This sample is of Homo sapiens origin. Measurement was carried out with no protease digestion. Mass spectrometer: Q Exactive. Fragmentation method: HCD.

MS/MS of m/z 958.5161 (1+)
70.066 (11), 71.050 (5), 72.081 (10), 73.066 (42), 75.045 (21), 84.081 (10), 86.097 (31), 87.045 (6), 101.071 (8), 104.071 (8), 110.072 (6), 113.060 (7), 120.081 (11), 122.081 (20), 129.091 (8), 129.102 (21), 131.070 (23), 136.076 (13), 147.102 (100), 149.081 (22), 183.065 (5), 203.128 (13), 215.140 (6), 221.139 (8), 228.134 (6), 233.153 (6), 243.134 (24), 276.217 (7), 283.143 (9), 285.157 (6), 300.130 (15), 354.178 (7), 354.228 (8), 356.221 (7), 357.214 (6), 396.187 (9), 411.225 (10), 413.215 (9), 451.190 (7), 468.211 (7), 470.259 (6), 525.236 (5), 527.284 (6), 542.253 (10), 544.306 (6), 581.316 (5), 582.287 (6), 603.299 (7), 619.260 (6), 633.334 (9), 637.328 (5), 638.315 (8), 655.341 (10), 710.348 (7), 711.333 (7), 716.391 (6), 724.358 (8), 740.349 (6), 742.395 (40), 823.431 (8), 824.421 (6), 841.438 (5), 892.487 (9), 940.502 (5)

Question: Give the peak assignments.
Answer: 603.30 y6 | 716.39 y7 | 243.13 b2 | 356.22 b3 | 470.26 b4 | 527.28 b5 | 655.34 b6 | 841.44 b8 | 637.33 b6-H2O | 638.32 b6-NH3 | 724.36 b7-H2O | 823.43 b8-H2O | 824.42 b8-NH3 | 215.14 a2 | 940.50 prec-H2O | 285.16 internal ING | 300.13 internal NGQ | 413.22 internal INGQ | 72.08 imm V | 86.10 imm L/I | 101.07 imm Q

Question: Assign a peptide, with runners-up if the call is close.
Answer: {"IEINGQSVV": "90%"}